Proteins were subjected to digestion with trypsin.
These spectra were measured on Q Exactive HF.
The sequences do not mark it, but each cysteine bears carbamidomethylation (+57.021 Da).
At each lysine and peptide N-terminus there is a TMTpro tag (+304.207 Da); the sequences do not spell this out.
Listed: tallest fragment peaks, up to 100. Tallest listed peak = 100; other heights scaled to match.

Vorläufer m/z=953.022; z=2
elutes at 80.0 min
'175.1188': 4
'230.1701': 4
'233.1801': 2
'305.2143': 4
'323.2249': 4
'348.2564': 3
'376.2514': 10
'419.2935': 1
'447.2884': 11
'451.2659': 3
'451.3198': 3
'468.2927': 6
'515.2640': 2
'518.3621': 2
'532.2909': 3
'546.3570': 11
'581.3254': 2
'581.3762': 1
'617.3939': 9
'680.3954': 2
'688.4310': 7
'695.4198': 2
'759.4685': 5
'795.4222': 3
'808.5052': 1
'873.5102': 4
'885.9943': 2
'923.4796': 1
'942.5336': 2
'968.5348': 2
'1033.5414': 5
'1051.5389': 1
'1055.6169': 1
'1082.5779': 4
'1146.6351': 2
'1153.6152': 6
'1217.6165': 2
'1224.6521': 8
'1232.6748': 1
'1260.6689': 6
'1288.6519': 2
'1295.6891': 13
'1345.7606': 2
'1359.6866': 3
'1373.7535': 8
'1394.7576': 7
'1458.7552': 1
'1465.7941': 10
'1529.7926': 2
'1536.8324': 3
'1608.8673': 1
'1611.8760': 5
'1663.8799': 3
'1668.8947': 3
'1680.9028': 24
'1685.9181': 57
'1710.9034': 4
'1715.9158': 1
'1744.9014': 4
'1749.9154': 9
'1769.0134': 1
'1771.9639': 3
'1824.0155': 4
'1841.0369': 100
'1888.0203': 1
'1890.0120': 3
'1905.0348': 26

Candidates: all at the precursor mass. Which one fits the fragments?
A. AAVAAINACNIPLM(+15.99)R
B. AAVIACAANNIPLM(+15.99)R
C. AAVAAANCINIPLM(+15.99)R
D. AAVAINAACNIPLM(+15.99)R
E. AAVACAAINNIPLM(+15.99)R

C: AAVAAANCINIPLM(+15.99)R. Number of matched b and y ions: 15 for A, 11 for B, 18 for C, 13 for D and 13 for E.

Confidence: very likely
Peak annotations: 175.1188 y1, 305.2143 intact tag, 348.2564 a1, 376.2514 b1, 419.2935 a2, 447.2884 b2, 468.2927 y4-CH4SO, 515.2640 y4-NH3, 518.3621 a3, 532.2909 y4, 546.3570 b3, 581.3762 y5-CH4SO, 617.3939 b4, 688.4310 b5, 695.4198 y6-CH4SO, 759.4685 b6, 808.5052 y7-CH4SO, 873.5102 b7, 968.5348 y8-CH4SO, 1033.5414 b8, 1082.5779 y9-CH4SO, 1146.6351 b9, 1153.6152 y10-CH4SO, 1217.6165 y10, 1224.6521 y11-CH4SO, 1232.6748 a10, 1260.6689 b10, 1288.6519 y11, 1295.6891 y12-CH4SO, 1345.7606 a11, 1359.6866 y12, 1373.7535 b11, 1394.7576 y13-CH4SO, 1458.7552 y13, 1465.7941 y14-CH4SO, 1529.7926 y14, 1905.0348 parent